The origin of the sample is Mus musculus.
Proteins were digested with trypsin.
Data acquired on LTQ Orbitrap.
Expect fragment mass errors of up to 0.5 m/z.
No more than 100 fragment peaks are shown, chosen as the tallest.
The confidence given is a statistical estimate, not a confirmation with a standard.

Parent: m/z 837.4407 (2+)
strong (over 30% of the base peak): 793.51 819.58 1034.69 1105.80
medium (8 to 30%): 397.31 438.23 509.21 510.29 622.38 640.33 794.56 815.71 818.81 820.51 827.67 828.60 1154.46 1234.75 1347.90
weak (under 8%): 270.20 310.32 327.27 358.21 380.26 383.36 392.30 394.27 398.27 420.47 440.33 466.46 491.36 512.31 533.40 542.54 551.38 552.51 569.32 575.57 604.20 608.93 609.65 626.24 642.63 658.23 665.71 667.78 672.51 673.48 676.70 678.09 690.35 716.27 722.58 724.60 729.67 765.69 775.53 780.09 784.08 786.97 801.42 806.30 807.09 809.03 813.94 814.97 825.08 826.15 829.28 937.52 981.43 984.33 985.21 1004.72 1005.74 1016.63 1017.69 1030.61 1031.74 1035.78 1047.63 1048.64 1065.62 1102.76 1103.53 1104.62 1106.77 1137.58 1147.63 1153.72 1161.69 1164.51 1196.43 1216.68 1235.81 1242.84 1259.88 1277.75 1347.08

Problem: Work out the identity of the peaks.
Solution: 310.32 [y2], 397.31 [y3], 510.29 [y4], 722.58 [y6], 1034.69 [y9], 1105.80 [y10], 1234.75 [y11], 1347.90 [y12], 809.03 [y15²⁺], 327.27 [b4], 440.33 [b5], 569.32 [b6], 640.33 [b7], 1065.62 [b11], 1277.75 [b13], 380.26 [y3-NH3], 819.58 [y7-NH3], 1216.68 [y11-H2O], 551.38 [b6-H2O], 622.38 [b7-H2O], 1047.63 [b11-H2O], 1048.64 [b11-NH3], 1147.63 [b12-NH3], 552.51 [b6-H2O M+1], 1035.78 [y9 M+1], 1106.77 [y10 M+1], 1235.81 [y11 M+1]

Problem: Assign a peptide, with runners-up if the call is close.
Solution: GPGDLEAPTNLVISER[+6.0201]
Probability: 99%

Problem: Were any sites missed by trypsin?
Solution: Zero missed sites.

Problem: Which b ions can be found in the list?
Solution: b4, b5, b6, b7, b11 and b13.